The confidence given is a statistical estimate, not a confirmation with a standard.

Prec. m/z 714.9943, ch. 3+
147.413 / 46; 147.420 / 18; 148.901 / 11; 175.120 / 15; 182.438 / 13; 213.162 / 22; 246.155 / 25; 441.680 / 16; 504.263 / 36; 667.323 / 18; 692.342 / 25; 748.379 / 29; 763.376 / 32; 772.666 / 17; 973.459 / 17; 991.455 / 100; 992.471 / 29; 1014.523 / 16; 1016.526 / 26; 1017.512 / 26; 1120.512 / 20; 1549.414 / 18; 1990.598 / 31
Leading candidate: RPYSPFQDAGNM(ox)AEM(ox)AVAR (prob. 90%)
PTMs: oxidation on M12 and oxidation on M15
Formula: C90H139N27O30S2
Theoretical neutral mass: 2141.9623 Da
Precursor mass error: -0.6 ppm
Bond coverage: 7 of 18
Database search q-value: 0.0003
Protein match: Probable NADH dehydrogenase [ubiquinone] iron-sulfur protein 7, mitochondrial (LOC113498913, A0A7E5W408)
Protein positions: 45-63
Organism: Trichoplusia ni
Neutral mass: 2141.961 Da
Order not shown by the fragments: R1-S4, P5-F6, Q7-D8, A9-M12, E14-V17
Fragment assignments:
y1	175.120
y2	246.155
b4	504.263
y6	692.342
b6	748.379
y7	763.376
b8-H2O	973.459
b8	991.455

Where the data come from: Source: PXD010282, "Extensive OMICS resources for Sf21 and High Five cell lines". The study's record names Spodoptera frugiperda and Trichoplusia ni. Conditions of this sample: strain: High Five; material: cells; extract: tryptic peptides, high pH reversed-phase prefractionated; method: MaxQuant Andromeda peak list, HCD FTMS. The proteins had been digested by trypsin. Fragment m/z values are singly charged equivalents where a charge could be assigned, and as recorded otherwise.